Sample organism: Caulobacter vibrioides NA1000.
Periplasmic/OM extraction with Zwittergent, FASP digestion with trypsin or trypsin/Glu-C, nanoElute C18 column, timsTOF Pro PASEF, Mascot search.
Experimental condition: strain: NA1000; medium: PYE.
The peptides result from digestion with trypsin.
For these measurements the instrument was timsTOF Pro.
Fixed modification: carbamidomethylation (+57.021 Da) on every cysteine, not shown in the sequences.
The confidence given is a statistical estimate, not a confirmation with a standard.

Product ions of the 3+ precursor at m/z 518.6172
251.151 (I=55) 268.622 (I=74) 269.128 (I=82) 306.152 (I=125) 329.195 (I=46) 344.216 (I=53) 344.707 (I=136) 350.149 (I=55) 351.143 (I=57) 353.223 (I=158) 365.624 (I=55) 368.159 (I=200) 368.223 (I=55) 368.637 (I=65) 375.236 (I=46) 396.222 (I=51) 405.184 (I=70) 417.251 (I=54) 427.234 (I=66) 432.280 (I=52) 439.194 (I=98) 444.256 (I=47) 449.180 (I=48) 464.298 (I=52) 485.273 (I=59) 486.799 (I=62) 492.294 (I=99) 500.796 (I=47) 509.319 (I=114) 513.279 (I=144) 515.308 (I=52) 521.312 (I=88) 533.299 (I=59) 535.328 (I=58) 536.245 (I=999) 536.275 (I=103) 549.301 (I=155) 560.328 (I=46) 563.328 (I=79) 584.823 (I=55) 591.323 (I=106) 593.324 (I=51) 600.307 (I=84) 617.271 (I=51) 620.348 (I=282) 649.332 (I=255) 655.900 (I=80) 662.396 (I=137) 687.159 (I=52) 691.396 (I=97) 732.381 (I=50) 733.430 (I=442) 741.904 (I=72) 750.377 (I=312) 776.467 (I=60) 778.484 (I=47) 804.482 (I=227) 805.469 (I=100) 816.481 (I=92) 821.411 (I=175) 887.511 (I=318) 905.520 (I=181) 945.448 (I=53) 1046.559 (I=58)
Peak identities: y3+ +HPD (368.159); y4+ +A (439.194); y5+ +P (536.245); y5++ (268.622); y6+ +L (649.332); y7+ +T (750.377); y8+ +A (821.411); y11++ +HQL (600.307); y14++ +GLL (741.904); b5+ (492.294); b6+ +Q (620.348); b7+ +L (733.430); b8+ +A (804.482); b9+ +T (905.520); y3-H2O+ (350.149); y7-H2O+ (732.381); b9-H2O+ (887.511); b9-H2O++ (444.256); b10-H2O++ (500.796); a5+ (464.298); int. LH (251.151)
Top candidate: AGLLHQLATLPAHPD (confidence 99%)
Precursor mass error: -4.1 ppm | Explained intensity: 56% | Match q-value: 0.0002 | Species: Caulobacter vibrioides | Measured neutral mass: 1552.830 Da | Cleavage: one end was not made by the enzyme | Order not fixed by the main ion series: G2-L4, H13-D15